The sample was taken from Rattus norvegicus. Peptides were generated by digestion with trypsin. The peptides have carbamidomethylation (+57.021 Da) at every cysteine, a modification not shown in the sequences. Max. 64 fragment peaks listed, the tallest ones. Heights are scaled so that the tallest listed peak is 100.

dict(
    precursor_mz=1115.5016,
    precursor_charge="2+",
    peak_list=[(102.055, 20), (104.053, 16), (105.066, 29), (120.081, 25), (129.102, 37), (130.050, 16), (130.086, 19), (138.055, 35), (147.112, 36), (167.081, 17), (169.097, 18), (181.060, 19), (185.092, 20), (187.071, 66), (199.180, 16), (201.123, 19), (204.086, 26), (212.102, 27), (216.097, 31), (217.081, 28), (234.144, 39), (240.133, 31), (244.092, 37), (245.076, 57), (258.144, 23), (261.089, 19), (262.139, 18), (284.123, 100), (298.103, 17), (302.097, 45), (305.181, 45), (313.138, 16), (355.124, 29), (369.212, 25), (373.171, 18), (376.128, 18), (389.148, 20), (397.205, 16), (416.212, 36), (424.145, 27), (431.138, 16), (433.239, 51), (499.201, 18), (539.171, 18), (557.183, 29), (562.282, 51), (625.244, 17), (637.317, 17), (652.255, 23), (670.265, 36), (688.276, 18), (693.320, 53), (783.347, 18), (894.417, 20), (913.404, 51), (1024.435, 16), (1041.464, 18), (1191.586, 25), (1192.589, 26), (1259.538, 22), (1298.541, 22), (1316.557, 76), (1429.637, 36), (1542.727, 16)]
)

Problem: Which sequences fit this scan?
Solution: DEGEGSLLLGSMQGYMEQASK - almost certain, 99%

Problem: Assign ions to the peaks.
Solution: {"y1+": 147.11, "y2+": 234.14, "y3+": 305.18, "y4+": 433.24, "y5+": 562.28, "y6+": 693.32, "y8+": 913.40, "y9+": 1041.46, "y11+": 1259.54, "y12+": 1316.56, "y13+": 1429.64, "y14+": 1542.73, "b2+": 245.08, "b3+": 302.10, "b4+": 431.14, "b7+": 688.28, "y1-H2O+": 129.10, "y1-NH3+": 130.09, "y4-NH3+": 416.21, "y9-NH3+": 1024.44, "y12-H2O+": 1298.54, "b6-H2O+": 557.18, "b7-H2O+": 670.27, "b8-H2O+": 783.35, "a2+": 217.08, "int EG": 187.07, "int SL": 201.12, "int GSL-H2O": 240.13, "int GEG": 244.09, "int GSL": 258.14, "int ME": 261.09, "int MEQ": 389.15, "Imm-E": 102.06, "Imm-M": 104.05}

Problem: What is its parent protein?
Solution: Apolipoprotein C-III (Apoc3, P06759), residues 21 to 41.